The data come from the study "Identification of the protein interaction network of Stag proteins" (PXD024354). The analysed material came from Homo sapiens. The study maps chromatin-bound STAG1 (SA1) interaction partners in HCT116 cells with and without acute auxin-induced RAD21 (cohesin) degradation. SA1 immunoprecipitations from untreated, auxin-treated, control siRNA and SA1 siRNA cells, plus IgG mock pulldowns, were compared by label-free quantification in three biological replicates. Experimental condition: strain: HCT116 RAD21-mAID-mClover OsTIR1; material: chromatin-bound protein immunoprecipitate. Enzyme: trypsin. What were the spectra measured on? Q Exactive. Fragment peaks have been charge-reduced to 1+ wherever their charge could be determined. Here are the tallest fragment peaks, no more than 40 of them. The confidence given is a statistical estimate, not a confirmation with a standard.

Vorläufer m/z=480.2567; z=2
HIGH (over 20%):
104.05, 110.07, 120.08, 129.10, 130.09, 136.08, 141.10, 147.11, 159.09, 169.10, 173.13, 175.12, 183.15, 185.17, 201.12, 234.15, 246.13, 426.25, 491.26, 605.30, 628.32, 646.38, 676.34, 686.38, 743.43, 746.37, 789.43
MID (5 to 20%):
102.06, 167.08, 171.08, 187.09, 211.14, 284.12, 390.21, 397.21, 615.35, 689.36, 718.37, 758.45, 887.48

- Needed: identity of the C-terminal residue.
  It is lysine (K).

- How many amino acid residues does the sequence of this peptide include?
  Residues: 9.

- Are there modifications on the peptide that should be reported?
  No, none.

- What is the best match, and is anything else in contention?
  ESPGELISK
Estimated confidence: confident
Could also be: n/a

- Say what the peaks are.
  102.06: a1, 129.10: y1-H2O, 130.09: y1-NH3, 147.11: y1, 234.15: y2, 646.38: y6, 743.43: y7

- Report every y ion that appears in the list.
  y1, y2, y6 and y7.

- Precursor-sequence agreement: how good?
  Referenced to the computed m/z of 480.2558, the error is +1.8 ppm.

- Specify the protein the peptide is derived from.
  Nesprin-2 (SYNE2, Q8WXH0), residues 872 to 880.

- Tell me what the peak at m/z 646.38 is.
  m/z 646.38 is y6: the last 6 residues (GELISK), charge 1+.